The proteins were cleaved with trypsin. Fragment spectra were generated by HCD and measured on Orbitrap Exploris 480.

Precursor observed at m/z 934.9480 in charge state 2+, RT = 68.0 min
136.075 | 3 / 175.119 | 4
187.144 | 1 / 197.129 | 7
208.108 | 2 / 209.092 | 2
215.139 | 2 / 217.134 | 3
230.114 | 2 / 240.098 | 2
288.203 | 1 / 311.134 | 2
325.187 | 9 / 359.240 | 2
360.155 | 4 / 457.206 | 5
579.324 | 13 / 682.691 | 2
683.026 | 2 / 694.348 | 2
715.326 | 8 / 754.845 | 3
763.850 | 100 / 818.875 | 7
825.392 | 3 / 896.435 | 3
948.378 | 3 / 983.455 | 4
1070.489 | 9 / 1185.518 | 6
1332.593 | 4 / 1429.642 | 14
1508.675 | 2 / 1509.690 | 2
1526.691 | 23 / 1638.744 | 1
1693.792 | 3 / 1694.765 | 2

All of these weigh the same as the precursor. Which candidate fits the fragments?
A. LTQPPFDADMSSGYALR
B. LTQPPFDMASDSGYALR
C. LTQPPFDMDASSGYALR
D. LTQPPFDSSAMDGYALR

Best fit: D

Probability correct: 99%
Fragment assignments: 175.119 y1; 288.203 y2; 359.240 y3; 579.324 y5; 694.348 y6; 825.392 y7; 896.435 y8; 983.455 y9; 1070.489 y10; 1185.518 y11; 1332.593 y12; 1429.642 y13; 715.326 y13²⁺; 1526.691 y14; 763.850 y14²⁺; 215.139 b2; 1694.765 b16; 1508.675 y14-H2O; 754.845 y14-H2O²⁺; 818.875 y15-H2O²⁺; 197.129 b2-H2O; 325.187 b3-H2O; 187.144 a2; 230.114 int(TQ); 360.155 int(PFD); 457.206 int(PPFD); 136.075 immonium Y; 1509.690 y14-H2O+i